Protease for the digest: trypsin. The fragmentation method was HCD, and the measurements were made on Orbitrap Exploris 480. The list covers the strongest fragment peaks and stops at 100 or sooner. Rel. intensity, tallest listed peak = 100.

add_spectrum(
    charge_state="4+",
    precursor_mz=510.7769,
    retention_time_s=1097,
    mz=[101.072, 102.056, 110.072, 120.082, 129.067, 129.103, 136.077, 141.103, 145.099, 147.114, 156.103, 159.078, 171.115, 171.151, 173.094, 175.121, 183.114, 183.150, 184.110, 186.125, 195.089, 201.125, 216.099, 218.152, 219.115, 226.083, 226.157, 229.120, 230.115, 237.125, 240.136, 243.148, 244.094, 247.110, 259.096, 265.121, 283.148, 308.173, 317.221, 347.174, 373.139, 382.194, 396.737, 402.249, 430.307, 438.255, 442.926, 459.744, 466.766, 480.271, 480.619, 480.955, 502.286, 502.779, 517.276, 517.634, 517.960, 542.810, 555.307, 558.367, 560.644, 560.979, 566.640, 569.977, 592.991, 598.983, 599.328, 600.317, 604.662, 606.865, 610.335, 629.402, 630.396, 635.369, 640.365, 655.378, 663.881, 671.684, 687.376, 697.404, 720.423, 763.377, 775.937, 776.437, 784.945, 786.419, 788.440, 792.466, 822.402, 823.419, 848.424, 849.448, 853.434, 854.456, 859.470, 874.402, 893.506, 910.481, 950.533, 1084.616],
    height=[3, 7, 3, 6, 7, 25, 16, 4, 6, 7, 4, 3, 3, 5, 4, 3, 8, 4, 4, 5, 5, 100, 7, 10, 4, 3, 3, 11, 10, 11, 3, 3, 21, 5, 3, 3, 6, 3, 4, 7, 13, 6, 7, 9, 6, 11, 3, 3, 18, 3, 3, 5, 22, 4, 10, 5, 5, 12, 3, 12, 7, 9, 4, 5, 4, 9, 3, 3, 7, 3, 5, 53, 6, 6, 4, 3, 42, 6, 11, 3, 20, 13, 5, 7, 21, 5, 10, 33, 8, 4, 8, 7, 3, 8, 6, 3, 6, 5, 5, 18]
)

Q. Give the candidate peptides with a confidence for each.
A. DLNEEIGGKPKATGLDQVR, 99%

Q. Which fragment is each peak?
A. a2 201.125 | y13++ 663.881 | y15++ 784.945 | y14++ 720.423 | y10 1084.616 | int. NEE 373.139 | y10++ 542.810 | y6 687.376 | b2 229.120 | int. ATG 230.115 | y4 517.276 | y7 788.440 | y3 402.249 | y17+++ 604.662 | y15-NH3++ 776.437 | immonium E 102.056 | y12++ 635.369 | y8 859.470 | y15-H2O++ 775.937 | y16+++ 566.640 | int. GGK 243.148 | y13+++ 442.926 | immonium Q 101.072 | y13-NH3++ 655.378 | y11++ 606.865 | y14+++ 480.619 | y1 175.121

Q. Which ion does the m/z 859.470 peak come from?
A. At m/z 859.470: y8, corresponding to the last 8 residues (ATGLDQVR), charge 1+.